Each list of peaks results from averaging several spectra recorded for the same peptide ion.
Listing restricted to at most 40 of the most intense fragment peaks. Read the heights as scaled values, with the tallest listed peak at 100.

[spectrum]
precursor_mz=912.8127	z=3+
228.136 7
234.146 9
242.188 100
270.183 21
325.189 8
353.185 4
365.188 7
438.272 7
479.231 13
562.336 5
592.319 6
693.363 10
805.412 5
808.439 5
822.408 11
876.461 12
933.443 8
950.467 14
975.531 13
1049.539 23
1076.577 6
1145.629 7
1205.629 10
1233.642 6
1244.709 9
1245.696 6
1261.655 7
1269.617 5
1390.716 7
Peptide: [Carboxymethyl]-VLPITIHGDAAVTGQGVVQETLNMSK, probability 0.90
PTMs: carboxymethylation on the N-terminus | Chemical formula: C118H198N32O40S | Theoretical neutral mass: 2735.4164 Da | Bonds covered: 12 of 25 | Order not shown by the fragments: V1-L2, P3-V12, G14-Q15, G16-V17, S25-K26
What each peak is:
mz,ion
234.146,y2
365.188,y3
479.231,y4
562.336,internal-PITIH
592.319,y5
693.363,y6
822.408,y7
933.443,y8-NH3
950.467,y8
1049.539,y9
1205.629,y11
1233.642,y24 2+
1245.696,b12
1390.716,y13

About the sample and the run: The sample under study is from Escherichia coli. The data were collected using HCD fragmentation.